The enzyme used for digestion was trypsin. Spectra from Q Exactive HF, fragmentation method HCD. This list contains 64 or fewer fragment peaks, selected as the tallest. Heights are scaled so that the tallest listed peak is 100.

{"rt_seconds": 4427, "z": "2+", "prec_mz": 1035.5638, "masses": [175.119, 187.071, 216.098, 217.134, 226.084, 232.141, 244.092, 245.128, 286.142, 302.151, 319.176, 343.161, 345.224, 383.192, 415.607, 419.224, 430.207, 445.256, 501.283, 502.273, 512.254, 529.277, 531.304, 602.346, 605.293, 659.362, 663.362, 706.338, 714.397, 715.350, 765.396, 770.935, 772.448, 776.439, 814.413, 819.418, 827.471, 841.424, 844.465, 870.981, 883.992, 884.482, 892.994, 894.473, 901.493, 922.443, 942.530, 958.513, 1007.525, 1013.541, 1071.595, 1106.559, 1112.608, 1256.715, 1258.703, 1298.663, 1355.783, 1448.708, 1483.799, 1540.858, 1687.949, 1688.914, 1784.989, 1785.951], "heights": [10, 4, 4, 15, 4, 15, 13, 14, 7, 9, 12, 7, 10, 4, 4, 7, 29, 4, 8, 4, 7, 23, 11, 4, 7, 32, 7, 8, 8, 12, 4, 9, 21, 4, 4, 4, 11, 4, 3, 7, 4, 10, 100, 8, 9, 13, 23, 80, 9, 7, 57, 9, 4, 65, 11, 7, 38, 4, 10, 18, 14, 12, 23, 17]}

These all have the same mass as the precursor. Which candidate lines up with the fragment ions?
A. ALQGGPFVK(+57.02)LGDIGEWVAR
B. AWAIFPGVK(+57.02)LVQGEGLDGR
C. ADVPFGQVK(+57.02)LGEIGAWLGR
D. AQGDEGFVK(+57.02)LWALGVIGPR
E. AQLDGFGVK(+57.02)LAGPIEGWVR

Candidate C: ADVPFGQVK(+57.02)LGEIGAWLGR.

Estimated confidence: highly likely, 90%
Fragment assignments: y16^2 892.994 | y9 958.513 | y11 1256.715 | y10 1071.595 | y12 1355.783 | y6 659.362 | PFGQ internal 430.207 | y16 1784.989 | y17^2 942.530 | PFGQV internal 529.277 | y7 772.448 | y14 1540.858 | PF-28 internal 217.134 | y2 232.141 | y15 1687.949 | PF internal 245.128 | b7 715.350 | y4 531.304 | y1 175.119 | y16-17^2 884.482 | y3 345.224 | y8 901.493 | PFG internal 302.151 | y14^2 770.935 | PFGQVK(+57.02) internal 714.397 | b5-18 512.254 | b12 1298.663 | b3 286.142 | b10 1112.608 | b8 814.413 | y5 602.346 | y16-18^2 883.992 | b2 187.071 | b4 383.192 | y15^2 844.465